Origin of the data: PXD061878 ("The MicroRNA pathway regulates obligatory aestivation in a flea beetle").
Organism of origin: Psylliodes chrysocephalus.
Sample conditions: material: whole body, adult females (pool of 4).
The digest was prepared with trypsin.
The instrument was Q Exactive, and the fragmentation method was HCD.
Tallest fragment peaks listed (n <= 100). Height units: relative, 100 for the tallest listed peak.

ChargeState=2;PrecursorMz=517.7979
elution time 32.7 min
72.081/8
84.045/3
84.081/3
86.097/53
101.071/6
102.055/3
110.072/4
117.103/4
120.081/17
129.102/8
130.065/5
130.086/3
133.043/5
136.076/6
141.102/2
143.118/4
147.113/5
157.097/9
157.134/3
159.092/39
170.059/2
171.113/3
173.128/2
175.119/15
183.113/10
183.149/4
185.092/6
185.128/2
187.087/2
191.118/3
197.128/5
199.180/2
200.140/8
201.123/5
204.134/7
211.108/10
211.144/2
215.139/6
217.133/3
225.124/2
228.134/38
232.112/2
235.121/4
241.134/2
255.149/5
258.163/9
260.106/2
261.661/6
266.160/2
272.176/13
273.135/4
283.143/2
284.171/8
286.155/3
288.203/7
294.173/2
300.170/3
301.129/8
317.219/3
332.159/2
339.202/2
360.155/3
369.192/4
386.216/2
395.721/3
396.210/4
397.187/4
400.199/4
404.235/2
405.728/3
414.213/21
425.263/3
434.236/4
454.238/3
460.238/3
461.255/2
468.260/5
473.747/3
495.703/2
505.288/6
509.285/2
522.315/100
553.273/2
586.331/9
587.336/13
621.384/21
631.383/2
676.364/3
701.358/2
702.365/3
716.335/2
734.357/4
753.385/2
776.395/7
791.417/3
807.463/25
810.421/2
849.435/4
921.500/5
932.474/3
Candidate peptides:
* LNWVPHIR [0.99]
Chemical formula: C49H75N15O10
Mass error: -0.9 ppm
Intensity explained: 58%
Residues the ladder does not order: none
Peak labels: {"y1 +R": 175.119, "y2 +I": 288.203, "y3 +H": 425.263, "y4 +P": 522.315, "y4++": 261.661, "y5 +V": 621.384, "y6 +W": 807.463, "y6++": 404.235, "y7 +N": 921.500, "y7++": 461.255, "b2 +LN": 228.134, "b3 +W": 414.213, "y4-NH3": 505.288, "y6-NH3++": 395.721, "b2-NH3": 211.108, "b3-NH3": 397.187, "a2": 200.140, "a3": 386.216, "p-NH3++": 509.285, "int. VP": 197.128, "int. PH": 235.121, "int. NW-CO": 273.135, "int. WV": 286.155, "int. NW": 301.129, "int. NWV": 400.199, "imm V": 72.081, "imm L/I": 86.097, "imm H": 110.072, "imm W": 159.092}